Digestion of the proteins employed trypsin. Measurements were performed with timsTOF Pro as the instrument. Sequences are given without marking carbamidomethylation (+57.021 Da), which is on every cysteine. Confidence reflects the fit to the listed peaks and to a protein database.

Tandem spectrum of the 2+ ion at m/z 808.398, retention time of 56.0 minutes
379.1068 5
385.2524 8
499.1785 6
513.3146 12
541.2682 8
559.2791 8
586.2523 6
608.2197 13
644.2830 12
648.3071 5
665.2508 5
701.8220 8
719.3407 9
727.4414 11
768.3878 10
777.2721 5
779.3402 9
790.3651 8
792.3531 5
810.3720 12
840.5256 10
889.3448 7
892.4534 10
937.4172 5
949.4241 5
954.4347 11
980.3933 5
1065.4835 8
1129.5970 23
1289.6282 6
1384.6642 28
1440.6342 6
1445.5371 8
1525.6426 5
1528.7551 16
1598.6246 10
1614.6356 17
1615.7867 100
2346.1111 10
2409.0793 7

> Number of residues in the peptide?
Its length is 14 residues.

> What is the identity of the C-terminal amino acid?
Arginine, i.e. R.

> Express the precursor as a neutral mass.
1614.781 Da, obtained as 2 × (m/z − 1.00728).

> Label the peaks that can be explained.
385.2524 (y_3), 513.3146 (y_4), 727.4414 (y_6), 840.5256 (y_7), 1129.5970 (y_9), 1289.6282 (y_10), 1528.7551 (y_13), 889.3448 (b_8), 1615.7867 (precursor)

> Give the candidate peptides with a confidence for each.
SPAACCELTLQPLR
Estimated confidence: secure
Other possibilities: nothing close

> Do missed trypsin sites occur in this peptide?
No site was missed.

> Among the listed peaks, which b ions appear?
b8.

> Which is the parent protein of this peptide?
Uroporphyrinogen decarboxylase (A0A8C7P8P1, Oncorhynchus mykiss), residues 68 to 81; number of other genes with the same peptide: 16.

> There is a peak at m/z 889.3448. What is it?
m/z 889.3448 is due to b_8, that is, the first 8 residues (SPAACCEL), charge 1+.